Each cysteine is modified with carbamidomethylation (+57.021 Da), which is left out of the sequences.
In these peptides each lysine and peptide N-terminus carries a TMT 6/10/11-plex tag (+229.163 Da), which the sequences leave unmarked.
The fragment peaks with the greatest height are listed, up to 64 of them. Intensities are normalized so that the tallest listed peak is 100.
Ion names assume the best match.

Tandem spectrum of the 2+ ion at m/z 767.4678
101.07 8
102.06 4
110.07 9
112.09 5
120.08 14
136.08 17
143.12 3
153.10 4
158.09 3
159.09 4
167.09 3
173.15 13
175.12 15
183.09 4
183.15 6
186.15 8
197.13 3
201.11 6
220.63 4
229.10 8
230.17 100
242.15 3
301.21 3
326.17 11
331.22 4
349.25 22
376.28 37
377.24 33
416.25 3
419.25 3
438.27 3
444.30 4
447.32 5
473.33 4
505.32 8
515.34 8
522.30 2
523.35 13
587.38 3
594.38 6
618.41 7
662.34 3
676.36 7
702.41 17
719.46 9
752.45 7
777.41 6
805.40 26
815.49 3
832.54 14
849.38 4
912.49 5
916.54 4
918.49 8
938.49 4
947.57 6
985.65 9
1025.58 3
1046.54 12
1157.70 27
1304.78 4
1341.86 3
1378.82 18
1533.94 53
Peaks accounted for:
376.28,y1 +K
505.32,y2 +E
618.41,y3 +L
719.46,y4 +T
832.54,y5 +L
947.57,y6 +D
1157.70,y8 +PL
377.24,b1 +F
587.38,b3 +PL
702.41,b4 +D
815.49,b5 +L
916.54,b6 +T
349.25,a1
1533.94,parent
326.17,int PLD
102.06,immonium E
120.08,immonium F
230.17,tag ion
Best hit: FPLDLTLEK (confidence 0.99)
Formula: C67[13C]8H122N12[15N]2O19
Intensity explained: 55%
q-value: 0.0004
Measured neutral mass: 1532.921 Da

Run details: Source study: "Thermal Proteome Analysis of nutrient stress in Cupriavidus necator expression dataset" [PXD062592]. The origin of the sample is Cupriavidus necator H16. Recorded for this sample: strain: H16; material: cells. Digestion protease: trypsin. The data come from Q Exactive. Fragment m/z values are singly charged equivalents where a charge could be assigned, and as recorded otherwise.